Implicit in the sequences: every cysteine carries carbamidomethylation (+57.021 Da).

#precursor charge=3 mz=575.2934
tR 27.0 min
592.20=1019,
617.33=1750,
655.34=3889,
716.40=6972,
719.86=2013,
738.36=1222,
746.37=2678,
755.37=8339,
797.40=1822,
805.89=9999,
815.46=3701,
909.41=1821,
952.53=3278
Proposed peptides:
#1 ITAENENHVVELEAR	99%
Error: +2.7 ppm
Intensity explained: 95%
Backbone bonds with an ion: 8 of 14
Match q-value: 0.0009
Neutral mass: 1722.858 Da
Termini: one end was not made by the enzyme
Peak annotations: 617.33 y5, 716.40 y6, 815.46 y7, 952.53 y8, 655.34 y11^2, 719.86 y12^2, 755.37 y13^2, 805.89 y14^2, 909.41 b8, 746.37 y13-18^2, 797.40 y14-17^2

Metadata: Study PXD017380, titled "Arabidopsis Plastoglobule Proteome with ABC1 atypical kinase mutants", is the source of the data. The specimen is from Arabidopsis thaliana. Recorded for this sample: strain: Col-0; time: 2.5 weeks growth; medium: soil, 16 hour photoperiod. The enzyme used for digestion was trypsin. The mass spectrometer was Q Exactive.